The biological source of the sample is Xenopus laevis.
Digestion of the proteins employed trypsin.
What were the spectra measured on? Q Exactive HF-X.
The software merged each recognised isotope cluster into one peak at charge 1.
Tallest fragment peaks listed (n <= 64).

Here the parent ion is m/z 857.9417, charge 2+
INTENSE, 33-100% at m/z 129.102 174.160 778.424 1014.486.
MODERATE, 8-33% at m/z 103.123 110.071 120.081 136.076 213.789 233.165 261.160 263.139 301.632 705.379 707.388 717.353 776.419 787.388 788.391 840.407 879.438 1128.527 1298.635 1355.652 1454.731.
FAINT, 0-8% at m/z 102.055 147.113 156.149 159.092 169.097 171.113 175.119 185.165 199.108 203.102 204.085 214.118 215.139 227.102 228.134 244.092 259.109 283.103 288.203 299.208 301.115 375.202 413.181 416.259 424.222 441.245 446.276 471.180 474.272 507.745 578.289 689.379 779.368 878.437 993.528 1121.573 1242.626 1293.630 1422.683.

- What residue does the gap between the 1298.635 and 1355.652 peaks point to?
  The residue mass of glycine (G) is 57.021, which matches the gap of 57.017.

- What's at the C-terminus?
  R, arginine.

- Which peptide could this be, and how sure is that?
  IFVGGLNPEAGEDQIR
Certainty: 0.99

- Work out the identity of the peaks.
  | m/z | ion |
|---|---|
| 1014.486 | y9 |
| 1128.527 | y10 |
| 261.160 | b2 |
| 1355.652 | y13 |
| 120.081 | imm. F |
| 233.165 | a2 |
| 788.391 | y7 |
| 1298.635 | y12 |
| 717.353 | y6 |
| 1454.731 | y14 |
| 175.119 | y1 |
| 228.134 | int. GGL |
| 102.055 | imm. E |
| 416.259 | y3 |
| 288.203 | y2 |
| 446.276 | a5 |
| 214.118 | int. VGG |
| 474.272 | b5 |
| 507.745 | y9^2 |